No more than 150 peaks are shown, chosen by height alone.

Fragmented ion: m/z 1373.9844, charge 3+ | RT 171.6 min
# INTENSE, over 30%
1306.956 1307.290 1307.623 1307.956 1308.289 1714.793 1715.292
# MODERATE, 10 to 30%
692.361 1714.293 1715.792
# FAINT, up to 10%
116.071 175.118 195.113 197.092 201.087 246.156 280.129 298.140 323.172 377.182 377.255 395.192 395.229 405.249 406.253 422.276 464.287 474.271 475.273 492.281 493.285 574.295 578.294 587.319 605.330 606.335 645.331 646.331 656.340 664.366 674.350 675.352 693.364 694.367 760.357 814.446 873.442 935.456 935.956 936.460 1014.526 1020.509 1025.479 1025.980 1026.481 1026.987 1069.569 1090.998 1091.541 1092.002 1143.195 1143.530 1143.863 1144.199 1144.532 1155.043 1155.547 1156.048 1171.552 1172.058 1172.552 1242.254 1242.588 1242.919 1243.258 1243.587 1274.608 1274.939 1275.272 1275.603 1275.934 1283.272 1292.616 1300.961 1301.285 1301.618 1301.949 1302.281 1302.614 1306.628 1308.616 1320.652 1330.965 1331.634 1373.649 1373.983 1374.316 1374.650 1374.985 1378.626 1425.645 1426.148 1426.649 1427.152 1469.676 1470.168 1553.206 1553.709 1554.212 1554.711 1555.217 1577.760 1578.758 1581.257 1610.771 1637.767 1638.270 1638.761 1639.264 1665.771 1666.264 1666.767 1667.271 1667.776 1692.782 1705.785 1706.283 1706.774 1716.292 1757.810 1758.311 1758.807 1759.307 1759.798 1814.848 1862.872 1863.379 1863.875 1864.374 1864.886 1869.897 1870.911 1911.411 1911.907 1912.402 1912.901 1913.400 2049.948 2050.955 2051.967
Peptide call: EAPPPLSPPQPASPAEEDKMPPYDEQTQAFIDAAQEAR picked at isotope +1
Certainty: good
Molecular formula: C180H272N46O63S
Theoretical neutral mass: 4117.9215 Da
Bond coverage: 22 of 37
Protein: Glucosidase 2 subunit beta (PRKCSH, P14314)
Location: 337-374
Measured neutral mass: 4118.931 Da (M+1 peak)
Stretches of unproven order: E1-A2, P5-L6, P9-Q10, P11-S13, P14-D18, P21-Y23, E25-Q26, T27-Q28, A34-E36
What each peak is:
mz,ion
175.118,y1
195.113,int PP
201.087,b2
246.156,y2
280.129,b3-H2O
298.140,b3
323.172,y6++
377.182,b4-H2O
395.192,b4
395.229,int PPLS
405.249,int PPPL
406.253,int PPPL 13C
492.281,int PPPLS
493.285,int PPPLS 13C
574.295,y5
578.294,int PPQPAS
587.319,b6-H2O
605.330,b6
606.335,b6 13C
645.331,y6
646.331,y6 13C
664.366,a7
674.350,b7-H2O
675.352,b7-H2O 13C
692.361,b7
693.364,b7 13C
694.367,b7 13C2
760.357,y7
873.442,y8
1014.526,b10
1020.509,y9
1025.479,y18++
1025.980,y18++ 13C
1026.481,y18++ 13C2
1026.987,y18++ 13C3
1090.998,y19++
1091.541,y10
1155.043,y20++
1155.547,y20++ 13C
1156.048,y20++ 13C2
1274.608,y35+++
1274.939,y35+++ 13C
1275.272,y35+++ 13C2
1275.603,y35+++ 13C3
1306.956,y36+++
1307.290,y36+++ 13C
1307.623,y36+++ 13C2
1307.956,y36+++ 13C3
1320.652,y12
1373.649,precursor+++
1373.983,precursor+++ 13C
1374.316,precursor+++ 13C2
1374.650,precursor+++ 13C3
1425.645,y25++
1426.148,y25++ 13C
1426.649,y25++ 13C2
1427.152,y25++ 13C3
1553.206,y28++
1553.709,y28++ 13C
1554.212,y28++ 13C2
1554.711,y28++ 13C3
1577.760,y14
1578.758,y14 13C
1665.771,y30++
1666.264,y30++ 13C
1666.767,y30++ 13C2
1667.271,y30++ 13C3
1692.782,y15
1705.785,y31-NH3++
1706.283,y31-NH3++ 13C
1706.774,y31-NH3++ 13C2
1714.293,y31++
1714.793,y31++ 13C
1715.292,y31++ 13C2
1715.792,y31++ 13C3
1757.810,y32++
1758.311,y32++ 13C
1758.807,y32++ 13C2
1759.307,y32++ 13C3
1862.872,y34++
1863.379,y34++ 13C
1863.875,y34++ 13C2
1864.374,y34++ 13C3
1911.411,y35++
1911.907,y35++ 13C
1912.402,y35++ 13C2
1912.901,y35++ 13C3
2049.948,y18
2050.955,y18 13C
2051.967,y18 13C2

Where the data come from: Biological source: Homo sapiens. Tandem mass spectra were obtained by HCD.